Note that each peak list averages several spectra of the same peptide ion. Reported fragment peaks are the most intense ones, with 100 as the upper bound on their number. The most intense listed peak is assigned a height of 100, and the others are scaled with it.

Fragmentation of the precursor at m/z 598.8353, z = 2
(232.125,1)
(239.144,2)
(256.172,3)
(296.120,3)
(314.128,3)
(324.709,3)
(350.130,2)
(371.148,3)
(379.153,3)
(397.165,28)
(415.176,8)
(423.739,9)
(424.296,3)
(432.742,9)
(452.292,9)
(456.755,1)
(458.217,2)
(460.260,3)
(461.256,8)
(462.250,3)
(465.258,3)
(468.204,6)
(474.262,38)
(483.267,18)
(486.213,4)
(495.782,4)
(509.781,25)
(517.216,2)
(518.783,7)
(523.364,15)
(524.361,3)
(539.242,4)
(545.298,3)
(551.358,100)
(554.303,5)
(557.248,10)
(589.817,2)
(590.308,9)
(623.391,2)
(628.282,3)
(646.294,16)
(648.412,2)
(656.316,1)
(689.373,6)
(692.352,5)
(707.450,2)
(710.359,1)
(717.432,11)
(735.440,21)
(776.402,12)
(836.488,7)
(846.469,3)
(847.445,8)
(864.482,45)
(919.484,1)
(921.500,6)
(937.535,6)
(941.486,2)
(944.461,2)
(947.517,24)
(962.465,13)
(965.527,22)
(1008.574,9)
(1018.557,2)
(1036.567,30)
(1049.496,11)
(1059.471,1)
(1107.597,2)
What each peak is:
232.125: y3
239.144: b2-NH3
256.172: b2
296.120: int(PSE-H2O)
314.128: int(PSE)
324.709: b6^2+
415.176: int(PSET)
423.739: b8-H2O^2+
424.296: a4
432.742: b8^2+
452.292: b4
474.262: b9-H2O^2+
483.267: b9^2+
486.213: int(PSETA)
509.781: b10-H2O^2+
518.783: b10^2+
523.364: a5
524.361: a5 isotope
545.298: b11-H2O^2+
551.358: b5
554.303: b11^2+
557.248: int(PSETAA)
589.817: prec-H2O^2+
590.308: prec-NH3^2+
628.282: y7-H2O
646.294: y7
648.412: b6
707.450: a7
717.432: b7-H2O
735.440: b7
836.488: a8
846.469: b8-H2O
847.445: b8-NH3
864.482: b8
937.535: a9
941.486: y10
947.517: b9-H2O
965.527: b9
1008.574: a10
1018.557: b10-H2O
1036.567: b10
1107.597: b11
Peptide: VRPVVPSETAAA
ID confidence: 99%
Modifications: none
Matched intensity: 79%
Bond coverage: 9 of 11
Order not shown by the fragments: V1-R2, P3-V4

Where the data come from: The sample was sourced from Zea mays. Fragmentation was done with CID.